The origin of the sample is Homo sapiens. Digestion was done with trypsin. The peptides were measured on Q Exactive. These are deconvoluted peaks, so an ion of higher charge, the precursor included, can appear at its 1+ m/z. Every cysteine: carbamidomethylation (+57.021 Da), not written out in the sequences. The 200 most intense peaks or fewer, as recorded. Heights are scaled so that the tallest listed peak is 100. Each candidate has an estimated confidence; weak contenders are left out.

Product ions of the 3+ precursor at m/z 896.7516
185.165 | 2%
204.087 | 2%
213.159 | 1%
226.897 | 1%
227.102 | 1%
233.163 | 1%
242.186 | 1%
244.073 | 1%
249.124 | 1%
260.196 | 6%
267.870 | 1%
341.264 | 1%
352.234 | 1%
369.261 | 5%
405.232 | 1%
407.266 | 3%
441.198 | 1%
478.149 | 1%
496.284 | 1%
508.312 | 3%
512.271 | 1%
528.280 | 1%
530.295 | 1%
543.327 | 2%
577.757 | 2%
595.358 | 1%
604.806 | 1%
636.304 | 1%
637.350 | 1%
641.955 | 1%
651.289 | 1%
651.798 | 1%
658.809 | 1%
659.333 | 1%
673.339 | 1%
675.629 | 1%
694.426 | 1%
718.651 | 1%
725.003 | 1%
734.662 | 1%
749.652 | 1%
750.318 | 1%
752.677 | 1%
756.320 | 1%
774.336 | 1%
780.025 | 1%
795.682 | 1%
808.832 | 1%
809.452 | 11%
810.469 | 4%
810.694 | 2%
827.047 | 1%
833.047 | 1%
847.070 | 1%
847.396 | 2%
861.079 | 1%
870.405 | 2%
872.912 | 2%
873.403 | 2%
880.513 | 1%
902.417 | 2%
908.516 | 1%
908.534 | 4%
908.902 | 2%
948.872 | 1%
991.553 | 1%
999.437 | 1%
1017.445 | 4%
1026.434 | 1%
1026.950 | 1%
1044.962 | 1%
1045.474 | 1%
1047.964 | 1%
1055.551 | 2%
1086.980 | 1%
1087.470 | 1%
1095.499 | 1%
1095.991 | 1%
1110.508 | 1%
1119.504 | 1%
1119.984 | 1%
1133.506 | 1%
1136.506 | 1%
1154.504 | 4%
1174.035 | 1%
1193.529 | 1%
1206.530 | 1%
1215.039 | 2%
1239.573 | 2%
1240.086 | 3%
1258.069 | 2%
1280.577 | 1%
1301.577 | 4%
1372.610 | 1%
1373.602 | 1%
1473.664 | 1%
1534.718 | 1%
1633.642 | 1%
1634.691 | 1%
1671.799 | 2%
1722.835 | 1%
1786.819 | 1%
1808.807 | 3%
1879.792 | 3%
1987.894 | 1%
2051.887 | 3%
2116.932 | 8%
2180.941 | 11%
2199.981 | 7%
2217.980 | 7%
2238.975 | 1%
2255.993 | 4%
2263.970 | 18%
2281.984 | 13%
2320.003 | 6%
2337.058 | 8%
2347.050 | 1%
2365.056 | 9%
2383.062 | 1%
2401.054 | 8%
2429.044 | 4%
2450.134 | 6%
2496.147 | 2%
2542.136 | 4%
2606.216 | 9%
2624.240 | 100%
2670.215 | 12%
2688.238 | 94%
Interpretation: LVRPEVDVM(+15.99)CTAFHDNEETFLK plus a sodium ion in place of a proton (+21.982 Da), site not determined [0.90]
Organism: Homo sapiens
Measured neutral mass: 2687.233 Da
Ions assigned: 2688.238 (prec); 2263.970 (b19-H2O); 2281.984 (b19); 2180.941 (b18); 809.452 (b7); 2365.056 (b20-CH4SO); 2401.054 (a20); 2116.932 (b18-CH4SO); 2217.980 (b19-CH4SO); 260.196 (y2); 2320.003 (y19); 369.261 (b3); 1154.504 (y9); 1017.445 (y8); 2429.044 (b20); 2542.136 (b21); 1301.577 (y10); 2255.993 (y19-CH4SO); 1879.792 (y15); 407.266 (y3); 508.312 (y4); 2051.887 (b17); 902.417 (y7); 1671.799 (b14); 1055.551 (b9); 1215.039 (b20²⁺); 577.757 (y9²⁺); 185.165 (a2); 651.289 (y10²⁺); 1026.434 (b17²⁺); 213.159 (b2); 1206.530 (b20-NH3²⁺); 595.358 (b5); 528.280 (b9²⁺); 1473.664 (y12); 1372.610 (y11); 1786.819 (b15); 1373.602 (y11+i); 1987.894 (b17-CH4SO); 242.186 (y2-H2O); 908.516 (b8); 991.553 (b9-CH4SO); 808.832 (y13-NH3²⁺); 694.426 (b6); 637.350 (y5); 999.437 (y8-H2O); 658.809 (b11²⁺); 1136.506 (y9-H2O); 1534.718 (b13); 341.264 (a3); 352.234 (b3-NH3); 405.232 (b7²⁺); 441.198 (internal PEVD)